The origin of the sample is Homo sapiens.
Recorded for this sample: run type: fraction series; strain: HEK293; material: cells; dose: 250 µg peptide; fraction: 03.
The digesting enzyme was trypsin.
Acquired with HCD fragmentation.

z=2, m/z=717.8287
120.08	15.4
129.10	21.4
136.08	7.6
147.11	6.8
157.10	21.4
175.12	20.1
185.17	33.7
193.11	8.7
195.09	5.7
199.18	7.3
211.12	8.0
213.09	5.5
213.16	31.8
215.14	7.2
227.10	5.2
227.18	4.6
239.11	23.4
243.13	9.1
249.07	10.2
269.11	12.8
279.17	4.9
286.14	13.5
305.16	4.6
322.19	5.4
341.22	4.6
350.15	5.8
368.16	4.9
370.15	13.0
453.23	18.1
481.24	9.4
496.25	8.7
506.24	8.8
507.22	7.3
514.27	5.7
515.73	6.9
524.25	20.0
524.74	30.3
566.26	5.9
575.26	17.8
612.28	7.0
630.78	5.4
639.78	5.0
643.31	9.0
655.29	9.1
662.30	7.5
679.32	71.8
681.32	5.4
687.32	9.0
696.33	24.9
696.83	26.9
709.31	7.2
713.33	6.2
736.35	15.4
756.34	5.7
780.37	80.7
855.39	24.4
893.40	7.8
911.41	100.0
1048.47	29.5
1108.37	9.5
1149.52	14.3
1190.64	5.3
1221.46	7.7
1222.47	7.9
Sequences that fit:
1) (carb)-LETHMTPEMFR - 0.99
Modifications: carbamylation on the N-terminus; Molecular formula: C61H95N17O19S2; Theoretical neutral mass: 1433.6432 Da; Backbone bonds with an ion: 8 of 10; Species: Homo sapiens
Fragment matches: 120.08 = imm F, 129.10 = a1, 157.10 = b1, 175.12 = y1, 211.12 = int(TH-CO), 227.10 = int(PE), 239.11 = int(TH), 269.11 = int(HM), 286.14 = b2, 305.16 = y2-NH3, 322.19 = y2, 350.15 = int(ETH-H2O), 368.16 = int(ETH), 370.15 = int(THM), 496.25 = a4, 506.24 = b4-H2O, 515.73 = y8-H2O++, 524.25 = b4, 524.74 = y8++, 566.26 = y9-H2O++, 575.26 = y9++, 639.78 = y10++, 655.29 = b5, 662.30 = y5-NH3, 679.32 = y5, 709.31 = precursor-NH3++, 756.34 = b6, 780.37 = y6, 893.40 = y7-H2O, 911.41 = y7, 1048.47 = y8, 1149.52 = y9